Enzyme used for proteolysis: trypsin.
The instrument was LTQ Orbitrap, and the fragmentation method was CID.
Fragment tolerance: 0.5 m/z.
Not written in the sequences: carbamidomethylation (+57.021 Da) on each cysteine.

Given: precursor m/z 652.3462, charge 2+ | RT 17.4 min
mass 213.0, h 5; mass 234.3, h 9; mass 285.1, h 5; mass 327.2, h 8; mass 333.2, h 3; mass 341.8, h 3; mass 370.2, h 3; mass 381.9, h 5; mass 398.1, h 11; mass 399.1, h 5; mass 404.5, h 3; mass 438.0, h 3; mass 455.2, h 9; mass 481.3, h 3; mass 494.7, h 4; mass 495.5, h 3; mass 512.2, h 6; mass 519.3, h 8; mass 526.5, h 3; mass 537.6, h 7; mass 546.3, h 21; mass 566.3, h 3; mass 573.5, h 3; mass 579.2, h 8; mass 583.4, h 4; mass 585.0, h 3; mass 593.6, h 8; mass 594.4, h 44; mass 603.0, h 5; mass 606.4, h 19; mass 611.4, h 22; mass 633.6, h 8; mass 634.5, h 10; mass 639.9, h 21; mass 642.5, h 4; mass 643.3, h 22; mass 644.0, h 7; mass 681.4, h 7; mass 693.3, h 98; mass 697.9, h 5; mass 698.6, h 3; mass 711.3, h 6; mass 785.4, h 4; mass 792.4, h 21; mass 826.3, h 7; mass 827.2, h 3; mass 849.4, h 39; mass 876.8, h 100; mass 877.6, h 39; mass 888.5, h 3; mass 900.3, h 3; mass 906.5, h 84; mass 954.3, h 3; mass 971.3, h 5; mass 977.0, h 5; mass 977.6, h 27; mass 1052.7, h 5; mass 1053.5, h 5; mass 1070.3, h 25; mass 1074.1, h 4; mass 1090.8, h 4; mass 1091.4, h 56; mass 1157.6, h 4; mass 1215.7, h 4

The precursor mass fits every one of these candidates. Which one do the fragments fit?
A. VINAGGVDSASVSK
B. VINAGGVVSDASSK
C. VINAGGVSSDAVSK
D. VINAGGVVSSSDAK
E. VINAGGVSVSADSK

C

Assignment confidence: 99%
What each peak is:
693.3: y7
906.5: y10
1091.4: y12
849.4: y9
977.6: y11
1070.3: b12
611.4: b7
643.3: prec-H2O^2
546.3: y12^2
792.4: y8
606.4: y6
398.1: b4
455.2: b5
234.3: y2
519.3: y5
327.2: b3
681.4: b8-NH3
512.2: b6
971.3: b11
213.0: b2
603.0: y13^2
583.4: a7
785.4: b9
1157.6: b13
370.2: a4
954.3: b11-NH3
333.2: y3
888.5: y10-H2O
900.3: b10